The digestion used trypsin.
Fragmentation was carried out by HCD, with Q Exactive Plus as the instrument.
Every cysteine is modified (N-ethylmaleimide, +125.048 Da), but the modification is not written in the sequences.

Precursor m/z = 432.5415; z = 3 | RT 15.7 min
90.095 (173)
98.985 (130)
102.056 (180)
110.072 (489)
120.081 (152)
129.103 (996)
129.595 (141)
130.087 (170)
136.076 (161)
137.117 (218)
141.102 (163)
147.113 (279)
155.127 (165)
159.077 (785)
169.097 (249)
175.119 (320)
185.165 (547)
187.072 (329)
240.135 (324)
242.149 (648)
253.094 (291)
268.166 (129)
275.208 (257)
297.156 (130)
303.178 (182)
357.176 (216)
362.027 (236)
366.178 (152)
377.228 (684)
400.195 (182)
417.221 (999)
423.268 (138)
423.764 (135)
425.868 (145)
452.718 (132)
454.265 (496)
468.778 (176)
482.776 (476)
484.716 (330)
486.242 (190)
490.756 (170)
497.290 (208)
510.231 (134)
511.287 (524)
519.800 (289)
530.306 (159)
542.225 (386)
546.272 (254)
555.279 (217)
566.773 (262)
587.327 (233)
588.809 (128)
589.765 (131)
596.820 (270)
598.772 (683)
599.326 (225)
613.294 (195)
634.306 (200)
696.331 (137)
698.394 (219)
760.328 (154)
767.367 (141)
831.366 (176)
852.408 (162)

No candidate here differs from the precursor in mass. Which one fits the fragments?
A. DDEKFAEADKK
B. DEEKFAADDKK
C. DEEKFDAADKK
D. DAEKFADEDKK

DAEKFADEDKK, listed as D. Matching the b and y ions to the spectrum gives 2 for A, 2 for B, 2 for C and 7 for D.

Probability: 0.99
Peak identities: 147.113 -> y1 +K | 275.208 -> y2 +K | 634.306 -> y5 +DED | 852.408 -> y7 +FA | 490.756 -> y8^2+ +K | 555.279 -> y9^2+ +E | 187.072 -> b2 +DA | 129.103 -> y1-H2O | 130.087 -> y1-NH3 | 129.595 -> y2-NH3^2+ | 546.272 -> y9-H2O^2+ | 159.077 -> a2 | 102.056 -> immonium E | 120.081 -> immonium F